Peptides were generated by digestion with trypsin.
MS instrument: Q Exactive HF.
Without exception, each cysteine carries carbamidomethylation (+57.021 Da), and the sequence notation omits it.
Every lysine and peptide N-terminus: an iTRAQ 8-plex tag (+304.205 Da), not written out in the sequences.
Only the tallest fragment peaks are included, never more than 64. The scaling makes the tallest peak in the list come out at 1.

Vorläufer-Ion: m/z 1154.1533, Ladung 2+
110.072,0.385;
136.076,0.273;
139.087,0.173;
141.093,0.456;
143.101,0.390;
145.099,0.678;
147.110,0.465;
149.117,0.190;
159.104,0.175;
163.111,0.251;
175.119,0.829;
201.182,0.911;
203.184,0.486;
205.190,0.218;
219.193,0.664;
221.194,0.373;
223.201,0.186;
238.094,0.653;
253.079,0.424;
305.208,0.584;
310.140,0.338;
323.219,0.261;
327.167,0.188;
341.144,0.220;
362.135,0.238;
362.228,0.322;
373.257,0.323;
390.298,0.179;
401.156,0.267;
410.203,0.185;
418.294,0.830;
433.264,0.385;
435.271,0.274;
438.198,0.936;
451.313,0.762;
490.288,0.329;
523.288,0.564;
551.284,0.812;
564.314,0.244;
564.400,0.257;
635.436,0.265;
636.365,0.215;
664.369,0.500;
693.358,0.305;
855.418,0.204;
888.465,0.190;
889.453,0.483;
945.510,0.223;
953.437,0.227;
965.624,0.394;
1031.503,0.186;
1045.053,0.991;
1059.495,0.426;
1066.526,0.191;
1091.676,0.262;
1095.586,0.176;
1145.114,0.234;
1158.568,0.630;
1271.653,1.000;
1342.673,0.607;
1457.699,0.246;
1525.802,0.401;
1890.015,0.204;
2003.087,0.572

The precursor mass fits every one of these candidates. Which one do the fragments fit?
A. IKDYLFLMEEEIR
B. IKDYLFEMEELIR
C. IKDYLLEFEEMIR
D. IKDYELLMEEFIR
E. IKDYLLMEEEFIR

IKDYLLMEEEFIR, listed as E. For the b and y ions, the match counts are 8 for A, 8 for B, 9 for C, 10 for D and 12 for E.

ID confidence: firm
Assignments: 175.119 = y1, 435.271 = y3, 564.314 = y4, 693.358 = y5, 953.437 = y7, 1066.526 = y8, 1342.673 = y10, 1457.699 = y11, 1890.015 = y12, 945.510 = y12^2, 418.294 = b1, 965.624 = b3, 390.298 = a1, 136.076 = Y immonium
Likely co-fragmented peptide: DTGNYGFVLPPDQIIPTGEETFEALK/3 at m/z 1153.94, with 564.400 = y2, 635.436 = y3, 855.418 = b5, 1158.568 = b8, 1271.653 = b9, 1525.802 = y11